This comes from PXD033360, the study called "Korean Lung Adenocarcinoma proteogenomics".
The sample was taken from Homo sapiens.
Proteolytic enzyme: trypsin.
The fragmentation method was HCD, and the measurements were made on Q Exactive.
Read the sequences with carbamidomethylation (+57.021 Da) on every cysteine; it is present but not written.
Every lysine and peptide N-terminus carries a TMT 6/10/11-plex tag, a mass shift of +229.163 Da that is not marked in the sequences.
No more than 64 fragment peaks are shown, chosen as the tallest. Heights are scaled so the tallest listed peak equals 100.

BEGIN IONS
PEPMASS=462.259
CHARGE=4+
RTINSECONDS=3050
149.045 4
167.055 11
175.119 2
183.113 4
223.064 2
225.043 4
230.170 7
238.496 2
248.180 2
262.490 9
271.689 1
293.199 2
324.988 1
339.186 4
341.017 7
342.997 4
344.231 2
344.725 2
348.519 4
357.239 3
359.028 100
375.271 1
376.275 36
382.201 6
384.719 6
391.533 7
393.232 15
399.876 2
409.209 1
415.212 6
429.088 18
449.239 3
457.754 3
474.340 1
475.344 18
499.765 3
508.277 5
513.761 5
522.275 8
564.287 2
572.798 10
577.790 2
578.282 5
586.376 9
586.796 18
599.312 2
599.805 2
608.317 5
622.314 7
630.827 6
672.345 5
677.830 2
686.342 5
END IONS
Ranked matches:
* RRQDEEEAQVK (confident)
Modifications: only the fixed ones
Formula: C71[13C]8H134N22[15N]2O26
Calculated monoisotopic mass: 1845.0110 Da
Intensity explained: 44%
Backbone bonds with an ion: 8 of 10
Source protein: mRNA export factor GLE1 (GLE1, Q53GS7)
Precursor neutral mass: 1845.007 Da
Fragment assignments: 230.170 [whole tag], 262.490 [b(4)^3], 271.689 [b(2)^2], 348.519 [b(6)^3], 376.275 [y(1)], 384.719 [b(4)-NH3^2], 391.533 [b(7)^3], 393.232 [b(4)^2], 415.212 [b(8)^3], 449.239 [b(5)-NH3^2], 457.754 [b(5)^2], 475.344 [y(2)], 513.761 [b(6)-NH3^2], 522.275 [b(6)^2], 577.790 [b(7)-H2O^2], 578.282 [b(7)-NH3^2], 586.376 [y(3)-NH3], 586.796 [b(7)^2], 622.314 [b(8)^2], 677.830 [b(9)-NH3^2], 686.342 [b(9)^2]